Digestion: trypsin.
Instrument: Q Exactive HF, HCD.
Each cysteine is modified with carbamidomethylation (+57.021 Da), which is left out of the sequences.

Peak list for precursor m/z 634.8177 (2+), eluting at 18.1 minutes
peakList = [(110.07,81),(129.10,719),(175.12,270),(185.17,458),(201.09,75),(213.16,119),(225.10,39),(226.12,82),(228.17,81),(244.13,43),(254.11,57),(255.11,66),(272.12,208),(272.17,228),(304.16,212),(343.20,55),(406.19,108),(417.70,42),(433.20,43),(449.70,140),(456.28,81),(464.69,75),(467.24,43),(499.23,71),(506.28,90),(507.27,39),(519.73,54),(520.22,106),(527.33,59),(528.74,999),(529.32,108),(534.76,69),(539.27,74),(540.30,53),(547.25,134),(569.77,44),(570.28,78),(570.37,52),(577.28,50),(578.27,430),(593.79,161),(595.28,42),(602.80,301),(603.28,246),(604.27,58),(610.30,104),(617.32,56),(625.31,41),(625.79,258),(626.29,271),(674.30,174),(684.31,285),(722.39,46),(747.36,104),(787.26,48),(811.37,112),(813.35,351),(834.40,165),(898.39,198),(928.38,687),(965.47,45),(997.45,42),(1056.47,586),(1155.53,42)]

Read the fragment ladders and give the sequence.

Precursor: m/z 634.8177; charge: 2+; neutral mass: 1267.621 Da.

From the C-terminus, the y series, with water plus one proton (19.018) as its origin:
y1 175.12: +156.10 = R
y2 304.16: +129.04 = E
y3 433.20: +129.04 = E
y4 547.25: +114.05 = N
y5 684.31: +137.06 = H
y6 813.35: +129.04 = E
y7 928.38: +115.03 = D
y8 1056.47: +128.09 = K
y9 1155.53: +99.06 = V
Gap from the last y ion to MH+: 113.10 = L/I

The b ladder begins at 1.007 (a proton) and is read from the N-terminus:
b2 213.16: +212.15 = maybe L/I + V; order not shown
b4 456.28: +243.12 = maybe D + K, or G + W, or R + S; order not shown
b6 722.39: +266.11 = maybe E + H; order not shown
b8 965.47: +243.08 = maybe D + Q, or E + N; order not shown
What is left from the last b ion to MH+ less water: 285.15 = maybe E + R, or V + W; order not shown

Spectrum assigned to IVKDEHNEER (calc. 1267.616 Da). The masses do not tell L from I, so that choice is not read from the ladders.

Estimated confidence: 99%
Ions assigned:
  175.12 y1 +R
  304.16 y2 +E
  433.20 y3 +E
  547.25 y4 +N
  684.31 y5 +H
  813.35 y6 +E
  928.38 y7 +D
  464.69 y7(2+)
  1056.47 y8 +K
  528.74 y8(2+)
  1155.53 y9 +V
  578.27 y9(2+)
  213.16 b2 +IV
  456.28 b4 +KD
  722.39 b6 +EH
  965.47 b8 +NE
  519.73 y8-H2O(2+)
  520.22 y8-NH3(2+)
  185.17 a2
  228.17 internal VK
  244.13 internal KD
  343.20 internal VKD
  110.07 imm. H